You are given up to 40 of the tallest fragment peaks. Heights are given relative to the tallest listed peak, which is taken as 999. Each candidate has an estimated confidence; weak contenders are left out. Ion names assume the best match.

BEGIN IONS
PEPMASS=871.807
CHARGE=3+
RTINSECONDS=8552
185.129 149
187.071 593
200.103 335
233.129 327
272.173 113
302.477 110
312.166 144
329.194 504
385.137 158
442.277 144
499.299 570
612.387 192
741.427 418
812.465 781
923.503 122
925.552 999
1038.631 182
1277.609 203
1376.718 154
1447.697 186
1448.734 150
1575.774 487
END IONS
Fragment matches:
ion	m/z
y2 +PR	272.173
y3 +G	329.194
y4 +L	442.277
y5 +G	499.299
y6 +L	612.387
y7 +E	741.427
y8 +A	812.465
y9 +L	925.552
y10 +I	1038.631
b4	385.137
b12	1277.609
b15 +VAQ	1575.774
y3-NH3	312.166
int. LA	185.129
int. GE	187.071
int. AQ	200.103
Sequence: (pyro)-QSGEPYITHPLAVAQILAELGLGPR
Confidence: 0.99
Runners-up: none found
Modifications: cyclisation to pyroglutamate on the N-terminus
Formula: C119H189N31O35
Monoisotopic mass: 2612.3962 Da
Backbone bonds with an ion: 11 of 24
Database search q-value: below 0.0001
Neutral mass: 2612.399 Da
Residues the ladder does not order: Q1-E4, P5-A12, V13-Q15, P24-R25

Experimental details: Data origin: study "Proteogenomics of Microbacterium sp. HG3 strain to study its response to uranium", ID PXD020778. Derived from Microbacterium sp. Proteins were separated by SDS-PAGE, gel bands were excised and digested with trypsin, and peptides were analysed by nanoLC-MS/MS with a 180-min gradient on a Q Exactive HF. Conditions of this sample: strain: HG3. Peptides were produced with trypsin as the protease. Tandem mass spectra were obtained on Q Exactive HF.